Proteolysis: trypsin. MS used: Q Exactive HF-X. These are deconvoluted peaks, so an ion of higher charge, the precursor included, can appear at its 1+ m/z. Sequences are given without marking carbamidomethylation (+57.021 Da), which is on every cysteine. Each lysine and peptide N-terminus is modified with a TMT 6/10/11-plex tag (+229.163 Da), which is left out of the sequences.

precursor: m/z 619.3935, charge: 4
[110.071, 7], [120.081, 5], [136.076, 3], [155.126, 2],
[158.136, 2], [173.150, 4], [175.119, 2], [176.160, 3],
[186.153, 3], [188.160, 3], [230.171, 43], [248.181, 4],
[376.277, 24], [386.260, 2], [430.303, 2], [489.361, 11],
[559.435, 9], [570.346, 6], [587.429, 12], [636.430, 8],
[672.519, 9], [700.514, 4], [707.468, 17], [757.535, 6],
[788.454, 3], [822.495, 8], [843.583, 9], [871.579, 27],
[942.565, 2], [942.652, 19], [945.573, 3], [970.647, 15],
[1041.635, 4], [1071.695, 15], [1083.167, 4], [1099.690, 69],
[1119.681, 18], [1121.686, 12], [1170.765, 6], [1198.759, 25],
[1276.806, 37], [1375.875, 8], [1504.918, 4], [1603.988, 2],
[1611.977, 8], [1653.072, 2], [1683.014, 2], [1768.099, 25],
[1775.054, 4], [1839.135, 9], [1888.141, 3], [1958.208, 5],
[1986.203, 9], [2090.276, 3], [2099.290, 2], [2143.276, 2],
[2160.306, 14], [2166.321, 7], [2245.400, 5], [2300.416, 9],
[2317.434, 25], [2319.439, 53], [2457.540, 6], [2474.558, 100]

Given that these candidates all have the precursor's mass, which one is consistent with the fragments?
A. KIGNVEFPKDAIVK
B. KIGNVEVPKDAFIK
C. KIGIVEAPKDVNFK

Selected: B, KIGNVEVPKDAFIK.

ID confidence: secure, 99%
Peak labels: [(2474.56, "precursor"), (1099.69, "b6"), (230.17, "cleaved tag"), (1276.81, "y7"), (871.58, "b4"), (1768.10, "b10"), (1198.76, "b7"), (376.28, "y1"), (942.65, "a5"), (707.47, "y4"), (1071.70, "a6"), (970.65, "b5"), (587.43, "b1"), (489.36, "y2"), (559.44, "a1"), (1986.20, "b12"), (1839.14, "b11"), (843.58, "a4"), (672.52, "a2"), (636.43, "y3"), (822.50, "y5"), (1375.88, "y8"), (1170.77, "a7"), (757.54, "b3"), (570.35, "internal-PKD"), (1958.21, "a12"), (120.08, "imm. F"), (700.51, "b2"), (1504.92, "y9"), (1775.05, "y12"), (1041.64, "b13-NH3^2+"), (1888.14, "y13"), (788.45, "internal-PKDAF"), (1603.99, "y10"), (2099.29, "b13"), (1653.07, "b9")]